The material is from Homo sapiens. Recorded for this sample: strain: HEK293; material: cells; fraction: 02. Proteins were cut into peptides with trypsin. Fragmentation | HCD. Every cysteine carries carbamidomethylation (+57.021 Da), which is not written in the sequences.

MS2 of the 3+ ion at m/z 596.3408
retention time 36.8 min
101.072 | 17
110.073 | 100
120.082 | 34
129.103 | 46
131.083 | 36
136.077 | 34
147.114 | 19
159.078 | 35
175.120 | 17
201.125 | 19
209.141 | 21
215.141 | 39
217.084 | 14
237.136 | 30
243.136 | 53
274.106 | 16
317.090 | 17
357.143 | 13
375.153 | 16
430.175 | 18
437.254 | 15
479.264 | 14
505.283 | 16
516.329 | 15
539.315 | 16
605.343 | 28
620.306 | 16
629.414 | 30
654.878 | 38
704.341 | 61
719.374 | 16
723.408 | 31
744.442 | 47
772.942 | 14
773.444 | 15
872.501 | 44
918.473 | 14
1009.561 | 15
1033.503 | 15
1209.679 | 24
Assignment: LEVHVSLHQDLVNRK
Match probability: 99%
Calculated mass: 1785.9850 Da
Mass error: +8.7 ppm
Order not shown by the fragments: L1-E2, S6-L7, V12-R14
Interpreted peaks: Imm-Q = 101.07 | Imm-H = 110.07 | y1-H2O = 129.10 | y1 = 147.11 | internal SL = 201.13 | internal VH-CO = 209.14 | a2 = 215.14 | internal VH = 237.14 | b2 = 243.14 | internal HVSL = 437.25 | b4 = 479.26 | y8 2+ = 505.28 | y4 = 516.33 | y10 2+ = 605.34 | y5 = 629.41 | y11 2+ = 654.88 | y12 2+ = 723.41 | y6 = 744.44 | y13 2+ = 772.94 | y13 2+ isotope = 773.44 | y7 = 872.50 | y8 = 1009.56 | y10 = 1209.68